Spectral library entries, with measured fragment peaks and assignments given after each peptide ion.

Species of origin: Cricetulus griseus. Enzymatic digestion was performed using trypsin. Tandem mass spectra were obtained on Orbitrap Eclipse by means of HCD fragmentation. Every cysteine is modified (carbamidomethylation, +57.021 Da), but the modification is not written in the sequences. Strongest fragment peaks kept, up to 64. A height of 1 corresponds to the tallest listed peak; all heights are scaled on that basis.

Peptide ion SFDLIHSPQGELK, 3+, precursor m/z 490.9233
152.056|0.059
161.934|0.018
162.092|0.033
169.133|0.267
171.113|0.024
183.149|0.122
197.128|0.223
199.180|0.059
201.123|0.036
207.113|0.361 <a2>
211.144|0.271
229.118|0.051
235.109|0.033 <b2>
253.592|0.023
260.197|0.058 <y2>
310.213|0.081
319.634|0.093
336.700|0.139
340.185|0.033
345.272|0.024
350.133|0.032 <b3>
389.237|0.021 <y3>
393.171|0.030
412.183|0.023
417.696|0.145
434.691|0.038
434.759|0.241
439.229|0.050 <y8-H2O^2+>
448.235|0.088 <y8^2+>
454.311|0.023
508.277|0.034
526.286|0.022
528.289|0.028
558.285|0.024 <b5-H2O>
618.833|0.093 <y11^2+>
630.329|0.026
635.811|0.030
638.254|0.021
671.371|0.060 <y6>
672.244|0.044
672.390|1.000
736.424|0.023
754.457|0.029
756.408|0.030
758.408|0.090 <y7>
759.398|0.038
771.460|0.205
810.387|0.058
834.386|0.081
868.513|0.182
895.453|0.054 <y8>
Assignment confidence: 0.99

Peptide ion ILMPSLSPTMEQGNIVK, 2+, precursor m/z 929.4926
171.112|0.096
174.160|0.118
185.090|0.188 <internal PS>
199.180|0.502 <a2>
216.133|0.128
227.175|1.000 <b2>
232.129|0.169
246.180|0.100 <y2>
276.154|0.130
280.164|0.190 <internal PSL-H2O>
298.175|0.153 <internal PSL>
316.131|0.089 <internal MPS>
327.128|0.214
345.138|0.191
363.186|0.222
366.149|0.417
367.200|0.105
385.207|0.237 <internal PSLS>
405.159|0.090
434.221|0.258
437.180|0.166
440.213|0.316
455.256|0.089
458.222|0.106
473.271|0.313
501.267|0.125 <y9-H2O^2+>
511.247|0.321
516.243|0.087
529.258|0.253
539.296|0.096
540.222|0.099
558.780|0.123 <y10^2+>
565.263|0.204
568.255|0.260
586.277|0.195
637.241|0.099
653.357|0.093
655.241|0.136
658.384|0.087 <y6>
681.355|0.418
699.357|0.297
728.327|0.175
741.879|0.091 <y14-H2O^2+>
742.379|0.145 <y14-NH3^2+>
750.888|0.773 <y14^2+>
783.345|0.167
787.412|0.116 <y7>
814.379|0.087
816.401|0.231 <y15^2+>
833.386|0.145
912.402|0.230
919.550|0.098
1005.472|0.156
1104.536|0.119
1116.562|0.974 <y10>
1118.567|0.113
1203.602|0.620 <y11>
1205.584|0.188
1316.673|0.176 <y12>
1317.697|0.127
1403.721|0.178 <y13>
1406.673|0.101
1500.763|0.766 <y14>
1706.735|0.088
Assignment confidence: 0.99